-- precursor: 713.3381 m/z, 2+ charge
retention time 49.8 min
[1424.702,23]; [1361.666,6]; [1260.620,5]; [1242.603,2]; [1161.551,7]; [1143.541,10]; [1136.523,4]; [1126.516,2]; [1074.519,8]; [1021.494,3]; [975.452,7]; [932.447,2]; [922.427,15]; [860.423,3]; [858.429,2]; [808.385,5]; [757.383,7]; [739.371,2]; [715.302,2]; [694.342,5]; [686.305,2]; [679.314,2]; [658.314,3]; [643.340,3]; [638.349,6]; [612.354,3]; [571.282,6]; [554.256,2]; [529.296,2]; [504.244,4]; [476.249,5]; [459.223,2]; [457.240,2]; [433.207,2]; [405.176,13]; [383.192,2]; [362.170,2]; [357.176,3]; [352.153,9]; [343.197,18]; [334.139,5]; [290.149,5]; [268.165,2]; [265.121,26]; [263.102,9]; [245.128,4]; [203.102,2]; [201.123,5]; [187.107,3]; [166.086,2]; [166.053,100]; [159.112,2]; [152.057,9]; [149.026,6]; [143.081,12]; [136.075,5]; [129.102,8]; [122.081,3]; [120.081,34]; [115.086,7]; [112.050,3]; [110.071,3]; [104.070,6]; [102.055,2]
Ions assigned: 166.053 y1 +M[Oxidation] | 265.121 y2 +V | 352.153 y3 +S | 694.342 y6 +KDV | 808.385 y7 +N | 922.427 y8 +N | 1021.494 y9 +V | 1136.523 y10 +D | 143.081 b2 +AA | 290.149 b3 +F | 405.176 b4 +D | 504.244 b5 +V | 860.423 b8 +NNK | 975.452 b9 +D | 1074.519 b10 +V | 1161.551 b11 +S | 1260.620 b12 +V | 102.055 y1-CH4SO | 201.123 y2-CH4SO | 334.139 y3-H2O | 433.207 y4-H2O | 858.429 y8-CH4SO | 715.302 b7-NH3 | 1143.541 b11-H2O | 1242.603 b12-H2O | 115.086 a2 | 476.249 a5 | 159.112 internal VS-CO | 187.107 internal VS | 263.102 internal FD | 343.197 internal KDV | 362.170 internal FDV | 457.240 internal NKDV | 120.081 immonium F
Proposed sequence: AAFDVNNKDVSVM[Oxidation] (high, 99%)
Modified residues: oxidation on M13 | Elemental formula: C60H96N16O22S | Precursor error: +0.7 ppm | Protein match: Breakpoint cluster region protein (BCR, P11274) | Measured neutral mass: 1424.662 Da | Order not shown by the fragments: none

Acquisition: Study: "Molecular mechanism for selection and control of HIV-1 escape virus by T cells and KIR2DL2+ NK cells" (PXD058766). Species in the dataset: Homo sapiens and Human immunodeficiency virus 1. Sample details: strain: CD4.221-C*12:02; material: B lymphoblastoid cells; treatment: HIV-1 NL4-3 infection; genotype: virus wild type; time: 3 days post infection; extract: HLA class I peptides (W6/32 immunoprecipitation); fraction: odd fraction pool. Prep note: protease digestion skipped. Spectrometer: Q Exactive HF.